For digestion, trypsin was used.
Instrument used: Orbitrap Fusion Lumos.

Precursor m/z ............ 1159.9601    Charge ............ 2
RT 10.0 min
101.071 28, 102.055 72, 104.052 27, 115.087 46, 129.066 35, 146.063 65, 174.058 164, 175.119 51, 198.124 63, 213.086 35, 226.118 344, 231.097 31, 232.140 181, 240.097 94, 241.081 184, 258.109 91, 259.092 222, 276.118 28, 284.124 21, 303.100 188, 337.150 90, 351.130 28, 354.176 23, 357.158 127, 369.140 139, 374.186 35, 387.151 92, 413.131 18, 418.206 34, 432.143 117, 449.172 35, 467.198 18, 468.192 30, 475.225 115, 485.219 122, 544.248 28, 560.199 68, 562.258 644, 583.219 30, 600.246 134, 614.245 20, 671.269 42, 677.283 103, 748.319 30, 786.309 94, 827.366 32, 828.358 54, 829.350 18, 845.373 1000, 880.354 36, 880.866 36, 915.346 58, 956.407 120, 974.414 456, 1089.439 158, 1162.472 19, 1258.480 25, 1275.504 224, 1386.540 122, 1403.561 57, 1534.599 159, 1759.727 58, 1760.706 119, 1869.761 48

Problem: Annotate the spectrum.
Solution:
Imm-Q 101.07
Imm-E 102.06
Imm-M 104.05
a1 146.06
b1 174.06
y1 175.12
internal QP-CO 198.12
internal QP 226.12
internal EE-CO 231.10
y2 232.14
internal EQ-H2O 240.10
internal EE-H2O 241.08
internal EQ 258.11
internal EE 259.09
internal PAD 284.12
b2 303.10
internal QPQ 354.18
internal PQM 357.16
internal EEQ-H2O 369.14
internal EEQ 387.15
y4 418.21
b3 432.14
y5 475.23
internal QPQM 485.22
y6-H2O 544.25
b4 560.20
y6 562.26
internal PQMQD 600.25
y7 677.28
y8 748.32
y9-H2O 827.37
y9 845.37
y17 2+ 880.35
y10-H2O 956.41
y10 974.41
y11 1089.44
y13-NH3 1258.48
y13 1275.50
y14-NH3 1386.54
y14 1403.56
y15 1534.60
y17 1759.73
y18-H2O 1869.76

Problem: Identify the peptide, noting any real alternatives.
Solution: (ac)-MEEQPQMQDADEPADSGGEGR - 0.99

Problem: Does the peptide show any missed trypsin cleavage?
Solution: No site was missed.

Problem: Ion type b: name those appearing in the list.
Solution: b1, b2, b3 and b4.

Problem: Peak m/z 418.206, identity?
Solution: The ion observed at m/z 418.206 is y4. It represents the last 4 residues (GEGR), charge 1+.